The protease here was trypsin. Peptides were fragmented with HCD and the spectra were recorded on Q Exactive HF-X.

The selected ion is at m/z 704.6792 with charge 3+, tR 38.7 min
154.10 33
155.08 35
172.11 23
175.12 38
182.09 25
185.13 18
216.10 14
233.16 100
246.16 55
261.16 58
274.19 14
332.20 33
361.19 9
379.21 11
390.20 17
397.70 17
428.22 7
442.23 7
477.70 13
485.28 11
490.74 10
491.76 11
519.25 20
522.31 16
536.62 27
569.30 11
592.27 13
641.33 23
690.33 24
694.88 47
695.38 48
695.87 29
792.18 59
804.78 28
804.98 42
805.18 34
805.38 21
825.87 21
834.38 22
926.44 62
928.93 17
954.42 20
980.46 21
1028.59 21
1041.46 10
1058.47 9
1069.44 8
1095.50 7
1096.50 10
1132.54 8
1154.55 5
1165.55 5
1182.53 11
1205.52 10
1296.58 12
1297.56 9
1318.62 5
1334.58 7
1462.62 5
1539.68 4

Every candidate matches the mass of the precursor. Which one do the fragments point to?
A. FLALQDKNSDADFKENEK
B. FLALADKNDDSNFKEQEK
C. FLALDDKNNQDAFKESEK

Answer: A
Matching the b and y ions to the spectrum gives 14 for A, 4 for B and 4 for C.

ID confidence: very high
Matched peaks:
233.16: a2
926.44: y16++
261.16: b2
332.20: b3
834.38: y14++
825.87: y14-NH3++
980.46: y8
519.25: y4
397.70: y6++
390.20: y3
1296.58: y11
1182.53: y10
490.74: y8++
1096.50: y9 isotope
1095.50: y9
428.22: int(ALQD)
1318.62: b12
1539.68: y13